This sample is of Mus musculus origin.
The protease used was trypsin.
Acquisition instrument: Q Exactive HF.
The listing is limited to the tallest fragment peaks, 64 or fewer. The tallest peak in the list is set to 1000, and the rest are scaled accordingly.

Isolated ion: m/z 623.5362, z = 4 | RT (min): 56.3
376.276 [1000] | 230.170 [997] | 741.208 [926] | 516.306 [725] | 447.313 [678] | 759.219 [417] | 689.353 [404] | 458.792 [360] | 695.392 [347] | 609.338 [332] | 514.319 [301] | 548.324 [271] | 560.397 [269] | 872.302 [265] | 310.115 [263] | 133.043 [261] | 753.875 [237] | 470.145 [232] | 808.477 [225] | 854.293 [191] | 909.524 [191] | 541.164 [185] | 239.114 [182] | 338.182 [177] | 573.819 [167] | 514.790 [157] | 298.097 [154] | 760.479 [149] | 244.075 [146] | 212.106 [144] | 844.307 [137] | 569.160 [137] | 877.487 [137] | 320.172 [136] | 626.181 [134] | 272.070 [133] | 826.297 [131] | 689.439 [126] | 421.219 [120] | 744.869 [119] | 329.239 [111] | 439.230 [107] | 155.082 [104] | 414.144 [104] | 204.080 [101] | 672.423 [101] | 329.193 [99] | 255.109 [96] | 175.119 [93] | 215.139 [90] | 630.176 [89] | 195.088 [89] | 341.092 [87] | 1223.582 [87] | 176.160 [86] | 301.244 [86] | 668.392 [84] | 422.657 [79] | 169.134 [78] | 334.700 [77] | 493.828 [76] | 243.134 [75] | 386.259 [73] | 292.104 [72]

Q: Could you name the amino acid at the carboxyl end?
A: Lysine [K].

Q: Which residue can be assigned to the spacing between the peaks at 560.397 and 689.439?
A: The two peaks differ by 129.042; this matches glutamate (E), residue mass 129.043.

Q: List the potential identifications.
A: EC(cam)C(cam)HGDLLEC(cam)ADDRAELAK(tmt)
Confidence: secure

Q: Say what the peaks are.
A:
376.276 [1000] y1 | 230.170 [997] intact tag | 741.208 [926] b6-H2O | 516.306 [725] y7++ | 447.313 [678] y2 | 759.219 [417] b6 | 689.353 [404] y10++ | 458.792 [360] y6++ | 695.392 [347] none | 609.338 [332] y9++ | 514.319 [301] none | 548.324 [271] none | 560.397 [269] y3 | 872.302 [265] b7 | 310.115 [263] internal HGD | 133.043 [261] C(cam) immonium | 753.875 [237] y11++ | 470.145 [232] internal C(cam)HGD | 808.477 [225] none | 854.293 [191] b7-H2O | 909.524 [191] none | 541.164 [185] none | 239.114 [182] none | 338.182 [177] none | 573.819 [167] y8++ | 514.790 [157] none | 298.097 [154] internal C(cam)H | 760.479 [149] y5 | 244.075 [146] none | 212.106 [144] none | 844.307 [137] a7 | 569.160 [137] b4-H2O | 877.487 [137] none | 320.172 [136] none | 626.181 [134] b5-H2O | 272.070 [133] b2-H2O | 826.297 [131] none | 689.439 [126] y4 | 421.219 [120] none | 744.869 [119] y11-H2O++ | 329.239 [111] none | 439.230 [107] none | 155.082 [104] none | 414.144 [104] none | 204.080 [101] none | 672.423 [101] none | 329.193 [99] none | 255.109 [96] none | 175.119 [93] none | 215.139 [90] internal LE-CO | 630.176 [89] none | 195.088 [89] internal HG | 341.092 [87] none | 1223.582 [87] none | 176.160 [86] none | 301.244 [86] none | 668.392 [84] none | 422.657 [79] none | 169.134 [78] none | 334.700 [77] none | 493.828 [76] none | 243.134 [75] internal LE | 386.259 [73] none | 292.104 [72] none

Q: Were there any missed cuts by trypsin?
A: After R14; 1 in total.

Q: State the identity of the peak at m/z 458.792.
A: What appears at m/z 458.792 is y6++, namely the last 6 residues (RAELAK), charge 2+.